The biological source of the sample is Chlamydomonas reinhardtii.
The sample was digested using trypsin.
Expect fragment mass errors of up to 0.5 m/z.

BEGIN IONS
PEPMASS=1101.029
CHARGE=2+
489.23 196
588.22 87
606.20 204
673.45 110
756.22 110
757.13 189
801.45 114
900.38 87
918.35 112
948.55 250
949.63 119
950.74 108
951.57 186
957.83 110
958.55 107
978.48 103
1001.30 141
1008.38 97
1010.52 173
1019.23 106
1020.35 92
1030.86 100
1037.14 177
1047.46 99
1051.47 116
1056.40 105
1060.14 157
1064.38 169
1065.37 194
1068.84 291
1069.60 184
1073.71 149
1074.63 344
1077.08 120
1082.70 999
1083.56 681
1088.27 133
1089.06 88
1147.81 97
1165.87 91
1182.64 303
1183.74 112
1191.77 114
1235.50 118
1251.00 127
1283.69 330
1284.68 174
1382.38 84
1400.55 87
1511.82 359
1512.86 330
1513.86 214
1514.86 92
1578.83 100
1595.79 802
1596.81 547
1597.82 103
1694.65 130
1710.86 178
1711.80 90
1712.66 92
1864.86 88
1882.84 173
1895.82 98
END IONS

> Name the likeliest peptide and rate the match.
AGGTGM(+15.99)DPSQTSFFQALGIATK - confident, 99%

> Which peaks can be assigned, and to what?
489.23 -> y5; 588.22 -> b7-H2O; 606.20 -> b7; 673.45 -> y7; 801.45 -> y8; 900.38 -> b10-H2O; 918.35 -> b10; 948.55 -> y9; 949.63 -> y9 isotope; 1001.30 -> b11-H2O; 1008.38 -> y19++; 1037.14 -> y20++; 1182.64 -> y11; 1183.74 -> y11 isotope; 1235.50 -> b13-H2O; 1283.69 -> y12; 1284.68 -> y12 isotope; 1400.55 -> b14; 1578.83 -> y15-NH3; 1595.79 -> y15; 1596.81 -> y15 isotope; 1694.65 -> b17-H2O; 1710.86 -> y16; 1711.80 -> y16 isotope; 1864.86 -> b19-H2O; 1882.84 -> b19